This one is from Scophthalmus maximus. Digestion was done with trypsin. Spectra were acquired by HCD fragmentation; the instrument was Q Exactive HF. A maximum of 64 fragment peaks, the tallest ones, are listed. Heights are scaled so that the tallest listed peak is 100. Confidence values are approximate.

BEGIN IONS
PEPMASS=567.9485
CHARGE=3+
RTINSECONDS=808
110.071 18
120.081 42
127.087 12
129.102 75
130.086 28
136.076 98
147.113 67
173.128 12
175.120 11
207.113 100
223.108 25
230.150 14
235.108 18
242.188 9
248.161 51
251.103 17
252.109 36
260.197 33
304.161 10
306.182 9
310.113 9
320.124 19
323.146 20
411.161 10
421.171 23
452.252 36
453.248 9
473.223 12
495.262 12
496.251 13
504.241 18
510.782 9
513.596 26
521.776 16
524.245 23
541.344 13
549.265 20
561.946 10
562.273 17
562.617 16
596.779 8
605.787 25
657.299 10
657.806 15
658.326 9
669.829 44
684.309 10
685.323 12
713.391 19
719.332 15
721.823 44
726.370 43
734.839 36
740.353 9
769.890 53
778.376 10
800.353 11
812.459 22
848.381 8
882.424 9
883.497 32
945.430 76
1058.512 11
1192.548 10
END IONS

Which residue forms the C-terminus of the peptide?
Lysine (K)

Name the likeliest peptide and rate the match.
YSLKEDRYEEEIK (99%)

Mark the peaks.
136.076: imm Y
129.102: y1-H2O
147.113: y1
769.890: y12++
721.823: b11++
669.829: y10++
726.370: y11++
260.197: y2
130.086: y1-NH3
513.596: y12+++
223.108: a2
605.787: y9++
562.273: precursor-NH3+++
251.103: b2
719.332: b6-NH3
657.806: b10++ M+1
561.946: precursor-H2O+++
657.299: b10++
1192.548: y9-H2O
778.376: b12++
242.188: y2-H2O
596.779: y9-H2O++